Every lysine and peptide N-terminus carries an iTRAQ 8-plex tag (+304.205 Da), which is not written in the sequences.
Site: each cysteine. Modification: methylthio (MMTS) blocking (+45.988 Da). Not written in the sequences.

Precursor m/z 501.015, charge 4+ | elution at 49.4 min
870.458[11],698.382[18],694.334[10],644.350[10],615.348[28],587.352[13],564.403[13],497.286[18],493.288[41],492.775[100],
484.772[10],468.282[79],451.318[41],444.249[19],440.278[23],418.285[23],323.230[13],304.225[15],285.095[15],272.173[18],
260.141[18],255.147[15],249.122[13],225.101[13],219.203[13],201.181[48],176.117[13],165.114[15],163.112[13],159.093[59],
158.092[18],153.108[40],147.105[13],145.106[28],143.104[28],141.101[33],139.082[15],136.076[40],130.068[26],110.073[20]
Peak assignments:
immonium Y	136.08
y1-NH3	158.09
immonium W	159.09
y2-NH3	255.15
y2	272.17
y7++	444.25
b1	468.28
y8++	492.78
y4	497.29
a2	587.35
b2	615.35
y5	644.35
b3-H2O	698.38
y7-NH3	870.46
Top hit: YFTWDPSRFPQPR
How sure: highly likely
Could also be: none in contention
Modifications: only the fixed ones
Monoisotopic mass: 2000.0211 Da
Bonds covered: 7 of 12
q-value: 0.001
Source protein: Neutral alpha-glucosidase AB (GANAB, Q14697)
Species: Homo sapiens
Residues the ladder does not order: T3-D5, S7-R8, P10-Q11, P12-R13

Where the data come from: Taxonomy: Homo sapiens. The proteins underwent trypsin digestion. Run on TripleTOF 5600.